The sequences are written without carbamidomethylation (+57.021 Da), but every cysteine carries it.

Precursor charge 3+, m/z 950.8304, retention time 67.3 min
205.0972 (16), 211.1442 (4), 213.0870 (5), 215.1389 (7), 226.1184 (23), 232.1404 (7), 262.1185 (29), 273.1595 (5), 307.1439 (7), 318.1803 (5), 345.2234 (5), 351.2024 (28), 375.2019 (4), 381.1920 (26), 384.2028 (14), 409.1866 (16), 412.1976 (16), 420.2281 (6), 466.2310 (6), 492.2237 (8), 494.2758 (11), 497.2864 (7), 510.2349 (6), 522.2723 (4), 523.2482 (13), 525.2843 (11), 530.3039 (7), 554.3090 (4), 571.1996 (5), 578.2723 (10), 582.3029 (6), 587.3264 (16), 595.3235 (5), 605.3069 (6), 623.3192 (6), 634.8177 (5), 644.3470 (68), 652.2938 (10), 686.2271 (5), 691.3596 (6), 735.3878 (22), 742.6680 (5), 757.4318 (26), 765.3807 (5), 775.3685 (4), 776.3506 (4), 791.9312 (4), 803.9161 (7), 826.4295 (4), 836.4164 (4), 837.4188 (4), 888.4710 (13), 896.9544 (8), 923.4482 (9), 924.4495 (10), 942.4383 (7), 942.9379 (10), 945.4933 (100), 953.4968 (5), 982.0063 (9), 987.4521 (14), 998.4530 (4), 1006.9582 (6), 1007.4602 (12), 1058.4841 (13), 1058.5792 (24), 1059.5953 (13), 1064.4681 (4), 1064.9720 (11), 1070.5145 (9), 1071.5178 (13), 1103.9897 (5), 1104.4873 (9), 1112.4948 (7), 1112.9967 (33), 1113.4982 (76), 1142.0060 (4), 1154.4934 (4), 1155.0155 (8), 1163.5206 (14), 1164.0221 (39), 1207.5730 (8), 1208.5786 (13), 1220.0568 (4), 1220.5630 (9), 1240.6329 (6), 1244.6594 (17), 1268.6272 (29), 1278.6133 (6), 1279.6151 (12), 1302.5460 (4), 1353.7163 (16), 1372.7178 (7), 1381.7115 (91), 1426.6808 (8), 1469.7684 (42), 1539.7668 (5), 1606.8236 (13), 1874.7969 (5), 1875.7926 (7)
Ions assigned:
232.1404,y2
345.2234,y3
530.3039,y5
587.3264,y6
644.3470,y7
757.4318,y8
888.4710,y9
945.4933,y10
1058.5792,y11
1244.6594,y12
1372.7178,y14
1469.7684,y15
735.3878,y15++
791.9312,y16++
775.3685,b7
987.4521,b9
1058.4841,b10
578.2723,b11++
1268.6272,b12
634.8177,b12++
1381.7115,b13
691.3596,b13++
1606.8236,b16
803.9161,b16++
896.9544,b17++
953.4968,b18++
982.0063,b19++
1240.6329,a12
1353.7163,a13
205.0972,int(FG)
211.1442,int(PI)
213.0870,int(PD)
226.1184,int(PGA)
412.1976,int(PGAW)
525.2843,int(PGAWL)
582.3029,int(PGAWLG)
Top hit: AEFGVDRPDAPILPGAWLGMLGGGQLGR
Match probability: 99%
Modifications: none | Monoisotopic mass: 2849.4647 Da | Matched intensity: 51% | Cleavages seen: 17 of 27 | Source protein: N5-carboxyaminoimidazole ribonucleotide synthase (purK, Q0KE51) | Position in protein: 19-46 | Protein's organism: Cupriavidus necator | Observed mass: 2849.469 Da | Order not fixed by the main ion series: A1-R7, P8-D9, G15-A16, G24-Q25, G27-R28

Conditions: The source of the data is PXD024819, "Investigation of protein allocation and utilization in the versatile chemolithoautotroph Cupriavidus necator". The sample comes from Cupriavidus necator H16. Proteins were digested with trypsin. The spectra come from Q Exactive HF, and fragmentation was by HCD.